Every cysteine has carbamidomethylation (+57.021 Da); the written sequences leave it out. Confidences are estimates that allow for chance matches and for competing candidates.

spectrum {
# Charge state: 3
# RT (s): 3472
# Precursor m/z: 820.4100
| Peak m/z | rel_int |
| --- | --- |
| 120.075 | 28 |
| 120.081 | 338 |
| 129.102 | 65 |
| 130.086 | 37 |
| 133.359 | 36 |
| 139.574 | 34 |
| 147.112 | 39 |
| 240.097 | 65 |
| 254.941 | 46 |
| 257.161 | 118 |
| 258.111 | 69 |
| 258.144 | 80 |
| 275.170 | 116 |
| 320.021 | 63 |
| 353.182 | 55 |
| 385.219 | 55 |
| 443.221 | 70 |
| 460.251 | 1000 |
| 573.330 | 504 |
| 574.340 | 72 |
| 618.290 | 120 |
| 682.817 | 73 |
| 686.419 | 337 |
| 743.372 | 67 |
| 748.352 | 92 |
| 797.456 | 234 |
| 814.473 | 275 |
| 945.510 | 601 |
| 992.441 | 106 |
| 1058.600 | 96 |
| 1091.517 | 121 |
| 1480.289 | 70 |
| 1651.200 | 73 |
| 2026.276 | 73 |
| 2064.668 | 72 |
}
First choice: EQLQDHATSVGSFLMQLLGQQK with an M+1 precursor
Probability: 80%
Also possible: EQLQ(deam)DHATSVGSFLMQLLGQQK [10%]
Species: Homo sapiens
Measured neutral mass: 2458.208 Da (M+1 peak)
Fragment assignments for the first candidate: y1 (147.112), y2 (275.170), y4 (460.251), y5 (573.330), y6 (686.419), y7 (814.473), y8 (945.510), y9 (1058.600), b2 (258.111), y1-H2O (129.102), y1-NH3 (130.086), y2-H2O (257.161), y2-NH3 (258.144), y3-H2O (385.219), y4-NH3 (443.221), y7-NH3 (797.456), b2-H2O (240.097), b3-H2O (353.182), b9-H2O (992.441), b10-H2O (1091.517), b12-H2O 2+ (618.290), b14-H2O 2+ (748.352), imm. F (120.081)

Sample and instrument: Taxon: Homo sapiens. Protease used: trypsin. Fragmentation used: HCD.